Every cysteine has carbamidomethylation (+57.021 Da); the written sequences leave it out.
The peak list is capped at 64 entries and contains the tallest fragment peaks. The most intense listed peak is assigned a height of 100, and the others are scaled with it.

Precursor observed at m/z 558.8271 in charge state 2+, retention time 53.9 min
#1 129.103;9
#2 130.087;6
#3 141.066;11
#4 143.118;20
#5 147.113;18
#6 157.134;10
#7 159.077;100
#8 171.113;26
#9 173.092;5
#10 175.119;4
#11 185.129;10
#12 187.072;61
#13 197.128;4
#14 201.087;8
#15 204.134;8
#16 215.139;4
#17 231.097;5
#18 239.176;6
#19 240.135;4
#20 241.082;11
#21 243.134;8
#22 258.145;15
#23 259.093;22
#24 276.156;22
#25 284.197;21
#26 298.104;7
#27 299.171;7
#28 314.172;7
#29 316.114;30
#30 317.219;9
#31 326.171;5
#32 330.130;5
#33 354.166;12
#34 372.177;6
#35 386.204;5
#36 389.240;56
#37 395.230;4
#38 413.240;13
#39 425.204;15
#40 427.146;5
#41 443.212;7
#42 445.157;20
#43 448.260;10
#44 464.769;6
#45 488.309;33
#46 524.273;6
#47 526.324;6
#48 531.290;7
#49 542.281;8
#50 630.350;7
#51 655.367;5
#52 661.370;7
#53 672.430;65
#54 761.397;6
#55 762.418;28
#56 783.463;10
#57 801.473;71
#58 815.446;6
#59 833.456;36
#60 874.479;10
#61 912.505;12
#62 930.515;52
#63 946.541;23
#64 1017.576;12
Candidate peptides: {"VALATNVMLGK": 0.99}
PTMs: none; Chemical formula: C49H89N13O14S; Precursor error: +2.1 ppm; Explained intensity: 24%; Cleavages seen: 9 of 10; Measured neutral mass: 1115.640 Da; Specificity: one end was not made by the enzyme
Peak identities:
147.113 → y1+
204.134 → y2+
317.219 → y3+
448.260 → y4+
661.370 → y6+
762.418 → y7+
833.456 → y8+
946.541 → y9+
1017.576 → y10+
171.113 → b2+
284.197 → b3+
129.103 → y1-H2O+
130.087 → y1-NH3+
815.446 → y8-H2O+
464.769 → y9-H2O++
143.118 → a2+
386.204 → ATNV internal

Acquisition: organism=Moorella thermoacetica ATCC 39073. Proteins were digested with trypsin. How were the spectra acquired? On Orbitrap Fusion Lumos, using HCD.